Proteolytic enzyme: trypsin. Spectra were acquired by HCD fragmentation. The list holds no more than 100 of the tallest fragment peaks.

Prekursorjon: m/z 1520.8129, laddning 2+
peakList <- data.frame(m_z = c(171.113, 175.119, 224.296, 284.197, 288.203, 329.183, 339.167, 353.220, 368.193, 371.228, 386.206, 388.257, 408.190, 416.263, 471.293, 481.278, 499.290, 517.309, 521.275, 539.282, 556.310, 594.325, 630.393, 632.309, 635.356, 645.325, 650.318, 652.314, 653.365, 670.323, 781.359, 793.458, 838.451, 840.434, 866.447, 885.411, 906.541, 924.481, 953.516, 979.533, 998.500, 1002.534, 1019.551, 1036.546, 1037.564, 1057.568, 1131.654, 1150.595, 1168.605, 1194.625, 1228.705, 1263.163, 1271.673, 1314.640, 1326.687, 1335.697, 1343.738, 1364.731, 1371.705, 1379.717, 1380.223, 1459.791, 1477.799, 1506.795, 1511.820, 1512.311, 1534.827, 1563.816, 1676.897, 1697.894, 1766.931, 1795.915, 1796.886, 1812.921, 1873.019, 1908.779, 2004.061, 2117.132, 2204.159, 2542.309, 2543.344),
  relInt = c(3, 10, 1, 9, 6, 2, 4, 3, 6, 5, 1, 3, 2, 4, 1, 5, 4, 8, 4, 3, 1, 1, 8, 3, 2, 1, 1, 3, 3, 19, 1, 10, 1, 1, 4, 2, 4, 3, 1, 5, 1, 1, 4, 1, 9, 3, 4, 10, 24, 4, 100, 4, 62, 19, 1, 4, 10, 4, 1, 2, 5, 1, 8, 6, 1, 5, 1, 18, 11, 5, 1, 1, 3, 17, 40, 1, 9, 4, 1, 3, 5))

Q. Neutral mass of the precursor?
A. Taking the proton mass 1.00728 off the m/z and then multiplying by 2 gives 3039.611 Da.

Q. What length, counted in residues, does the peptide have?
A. It contains 28 residues.

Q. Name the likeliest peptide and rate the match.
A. GLLSQPGPSSLMPVLGYDPPQLYLTQLR (99%)

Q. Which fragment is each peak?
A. b2 at 171.113, y1 at 175.119, b3 at 284.197, y2 at 288.203, int LSQ at 329.183, int PGPS at 339.167, b4-H2O at 353.220, b4 at 371.228, y3 at 416.263, a5 at 471.293, b5-H2O at 481.278, b5 at 499.290, y4 at 517.309, int PGPSSL at 539.282, y5 at 630.393, b7-H2O at 635.356, int PVLGYD at 645.325, b7 at 653.365, y6 at 793.458, y7 at 906.541, b10 at 924.481, y17²⁺ at 1002.534, b11-H2O at 1019.551, b11 at 1037.564, y9 at 1131.654, b12-H2O at 1150.595, b12 at 1168.605, y21²⁺ at 1194.625, y10 at 1228.705, y23-NH3²⁺ at 1263.163, y23²⁺ at 1271.673, y24²⁺ at 1335.697, y11 at 1343.738, b14 at 1364.731, b15-H2O at 1459.791, b15 at 1477.799, y12 at 1506.795, parent-H2O²⁺ at 1511.820, parent-NH3²⁺ at 1512.311, b16 at 1534.827, y13 at 1563.816, y14 at 1676.897, b17 at 1697.894, b18 at 1812.921, y16 at 1873.019, y17 at 2004.061, y18 at 2117.132, y19 at 2204.159

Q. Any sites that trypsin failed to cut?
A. It has none.

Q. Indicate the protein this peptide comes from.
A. Nucleolar protein 6 (NOL6, Q9H6R4), residues 1036 to 1063.